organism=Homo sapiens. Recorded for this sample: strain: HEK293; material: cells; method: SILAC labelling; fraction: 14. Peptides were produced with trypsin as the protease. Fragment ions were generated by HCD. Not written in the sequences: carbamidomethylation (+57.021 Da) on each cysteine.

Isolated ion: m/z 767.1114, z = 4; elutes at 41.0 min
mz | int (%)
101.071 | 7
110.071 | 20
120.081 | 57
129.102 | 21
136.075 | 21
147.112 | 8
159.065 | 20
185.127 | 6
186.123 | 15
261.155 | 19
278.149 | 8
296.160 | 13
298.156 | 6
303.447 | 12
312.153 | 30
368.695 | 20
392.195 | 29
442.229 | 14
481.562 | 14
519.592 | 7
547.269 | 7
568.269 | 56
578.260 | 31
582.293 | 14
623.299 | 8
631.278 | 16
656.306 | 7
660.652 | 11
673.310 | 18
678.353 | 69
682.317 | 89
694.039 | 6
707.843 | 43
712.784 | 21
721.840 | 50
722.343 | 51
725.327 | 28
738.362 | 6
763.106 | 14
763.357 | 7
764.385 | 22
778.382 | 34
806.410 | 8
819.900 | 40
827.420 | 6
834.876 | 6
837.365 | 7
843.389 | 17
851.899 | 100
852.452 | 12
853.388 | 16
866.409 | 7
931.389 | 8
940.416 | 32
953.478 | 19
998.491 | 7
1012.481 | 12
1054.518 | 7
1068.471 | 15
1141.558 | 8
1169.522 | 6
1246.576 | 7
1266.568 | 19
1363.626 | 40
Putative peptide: HRSNQLFNGHGGHIM[Oxidation]PPTQSQFGEMGGK [high, 99%]
Modified residues: oxidation on M15 | Mass error: +0.7 ppm | Matched intensity: 66% | Backbone bonds with an ion: 17 of 27 | Protein match: Eukaryotic translation initiation factor 4 gamma 2 (EIF4G2, P78344) | Protein positions: 401-428 | Neutral mass: 3064.416 Da
Ions assigned: immonium Q 101.071 | immonium H 110.071 | immonium F 120.081 | y1-H2O 129.102 | y1 147.112 | y2-H2O 186.123 | y3 261.155 | int. PPT-H2O 278.149 | int. PPT 296.160 | b5++ 312.153 | b6++ 368.695 | y4 392.195 | b7++ 442.229 | b13+++ 481.562 | b15+++ 568.269 | y6 578.260 | b5 623.299 | y13-H2O++ 673.310 | y13++ 682.317 | b13++ 721.840 | b13++ isotope 722.343 | y7 725.327 | b14++ 778.382 | b15-NH3++ 843.389 | b15++ 851.899 | y8 853.388 | y9 940.416 | b9 1054.518 | y10 1068.471 | y11 1169.522 | y12 1266.568 | y13 1363.626